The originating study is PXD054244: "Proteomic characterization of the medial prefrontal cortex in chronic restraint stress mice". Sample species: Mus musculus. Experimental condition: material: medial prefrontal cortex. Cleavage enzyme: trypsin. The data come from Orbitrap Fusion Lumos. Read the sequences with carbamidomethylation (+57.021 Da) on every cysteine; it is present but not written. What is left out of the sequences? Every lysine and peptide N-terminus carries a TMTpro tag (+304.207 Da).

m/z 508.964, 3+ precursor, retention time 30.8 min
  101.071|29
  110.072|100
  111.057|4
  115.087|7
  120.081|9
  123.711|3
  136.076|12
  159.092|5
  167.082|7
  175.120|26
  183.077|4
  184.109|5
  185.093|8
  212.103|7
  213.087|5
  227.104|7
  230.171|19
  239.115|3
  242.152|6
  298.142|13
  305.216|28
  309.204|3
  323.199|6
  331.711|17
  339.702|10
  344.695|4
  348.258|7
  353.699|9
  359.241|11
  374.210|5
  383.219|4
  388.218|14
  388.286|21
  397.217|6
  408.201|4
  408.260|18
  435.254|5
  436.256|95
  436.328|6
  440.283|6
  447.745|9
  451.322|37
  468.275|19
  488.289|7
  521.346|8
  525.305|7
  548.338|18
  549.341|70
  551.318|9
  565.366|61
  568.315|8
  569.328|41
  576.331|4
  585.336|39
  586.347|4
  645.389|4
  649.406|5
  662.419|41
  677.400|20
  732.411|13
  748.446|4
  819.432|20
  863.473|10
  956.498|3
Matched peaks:
| m/z | ion |
|---|---|
| 451.322 | y(1) +K |
| 565.366 | y(2) +N |
| 662.419 | y(3) +P |
| 331.711 | y(3)²⁺ |
| 436.256 | b(1) +M |
| 549.341 | b(2) +L |
| 677.400 | b(3) +Q |
| 863.473 | b(5) +AD |
| 548.338 | y(2)-NH3 |
| 645.389 | y(3)-NH3 |
| 323.199 | y(3)-NH3²⁺ |
| 408.260 | a(1) |
| 521.346 | a(2) |
| 649.406 | a(3) |
| 184.109 | int PN-CO |
| 185.093 | int DP-CO |
| 212.103 | int PN |
| 213.087 | int DP |
| 242.152 | int LQ |
| 101.071 | immonium Q |
| 305.216 | whole tag |
Best match: MLQADPNK [0.99]
Explained intensity: 49% | Bonds covered: 6 of 7 | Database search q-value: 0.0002 | From protein: RNA-splicing ligase RtcB homolog (Rtcb, Q99LF4) | Organism: Mus musculus
Probable co-eluting peptide: YTHSFPEALR, charge 3, m/z 508.94; its peaks: y(1) 175.120, y(3) 359.241, b(2) 569.328, y(5) 585.336, y(6) 732.411, y(8) 956.498